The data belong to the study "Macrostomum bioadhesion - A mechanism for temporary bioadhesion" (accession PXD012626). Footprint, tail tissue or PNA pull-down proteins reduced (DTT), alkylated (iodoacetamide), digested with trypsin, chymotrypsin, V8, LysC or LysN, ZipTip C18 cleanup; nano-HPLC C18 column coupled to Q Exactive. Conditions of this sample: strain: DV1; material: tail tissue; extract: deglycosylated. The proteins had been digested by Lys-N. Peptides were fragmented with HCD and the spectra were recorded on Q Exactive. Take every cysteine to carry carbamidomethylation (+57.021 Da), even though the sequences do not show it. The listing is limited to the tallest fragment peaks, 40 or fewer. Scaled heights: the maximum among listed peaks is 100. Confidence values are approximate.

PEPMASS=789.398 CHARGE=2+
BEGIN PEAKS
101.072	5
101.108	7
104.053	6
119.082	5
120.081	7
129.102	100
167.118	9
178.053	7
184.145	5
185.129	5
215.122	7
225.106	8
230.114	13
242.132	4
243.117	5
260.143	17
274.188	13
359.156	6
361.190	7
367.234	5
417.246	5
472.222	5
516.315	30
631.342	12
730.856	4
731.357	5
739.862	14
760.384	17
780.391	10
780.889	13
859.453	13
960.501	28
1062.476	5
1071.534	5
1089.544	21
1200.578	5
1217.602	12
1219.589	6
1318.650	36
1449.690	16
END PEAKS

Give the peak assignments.
101.072 -> imm Q, 101.108 -> a1, 104.053 -> imm M, 230.114 -> TQ internal, 242.132 -> b2-H2O, 243.117 -> b2-NH3, 260.143 -> b2, 274.188 -> y2, 359.156 -> TQE internal, 361.190 -> b3, 472.222 -> b4-NH3, 516.315 -> y4, 631.342 -> y5, 730.856 -> b12++, 731.357 -> b12++ iso1, 760.384 -> y6, 780.391 -> precursor-H2O++, 780.889 -> precursor-NH3++, 859.453 -> y7, 960.501 -> y8, 1062.476 -> b9, 1071.534 -> y9-H2O, 1089.544 -> y9, 1200.578 -> y10-NH3, 1217.602 -> y10, 1318.650 -> y11, 1449.690 -> y12

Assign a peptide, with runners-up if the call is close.
#1 KMTQETVEDLERV (confidence 99%)

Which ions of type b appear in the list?
b2, b3, b9 and b12.